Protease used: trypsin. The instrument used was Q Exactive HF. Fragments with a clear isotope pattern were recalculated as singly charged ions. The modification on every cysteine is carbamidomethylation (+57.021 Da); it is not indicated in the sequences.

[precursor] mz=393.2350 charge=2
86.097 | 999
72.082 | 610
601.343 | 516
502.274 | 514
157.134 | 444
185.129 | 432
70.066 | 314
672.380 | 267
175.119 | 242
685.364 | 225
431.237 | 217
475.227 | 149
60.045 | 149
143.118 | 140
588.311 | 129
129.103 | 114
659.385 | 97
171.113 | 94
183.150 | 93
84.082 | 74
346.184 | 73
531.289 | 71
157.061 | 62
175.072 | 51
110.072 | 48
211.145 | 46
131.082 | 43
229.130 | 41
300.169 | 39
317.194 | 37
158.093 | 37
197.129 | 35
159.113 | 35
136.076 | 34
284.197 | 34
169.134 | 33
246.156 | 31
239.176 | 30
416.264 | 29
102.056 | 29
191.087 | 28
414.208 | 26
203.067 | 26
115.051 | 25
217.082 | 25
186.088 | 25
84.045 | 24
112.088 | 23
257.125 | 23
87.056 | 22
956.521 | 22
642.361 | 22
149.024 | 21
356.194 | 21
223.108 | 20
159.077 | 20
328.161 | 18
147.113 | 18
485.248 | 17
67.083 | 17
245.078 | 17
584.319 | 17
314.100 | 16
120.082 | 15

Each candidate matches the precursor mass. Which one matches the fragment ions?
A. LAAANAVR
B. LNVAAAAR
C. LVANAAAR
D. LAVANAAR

D

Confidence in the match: 0.99
Annotation: 72.082 imm. V, 86.097 imm. L/I, 87.056 imm. N, 112.088 imm. R-NH3, 143.118 int(AV-CO), 157.134 a2+, 158.093 y1-NH3+, 171.113 int(AV), 175.119 y1+, 185.129 b2+, 186.088 int(AN), 229.130 y2-NH3+, 246.156 y2+, 257.125 int(ANA), 284.197 b3+, 300.169 y3-NH3+, 317.194 y3+, 328.161 int(ANAA), 356.194 int(AVAN), 414.208 y4-NH3+, 431.237 y4+, 485.248 y5-NH3+, 502.274 y5+, 584.319 y6-NH3+, 601.343 y6+, 672.380 y7+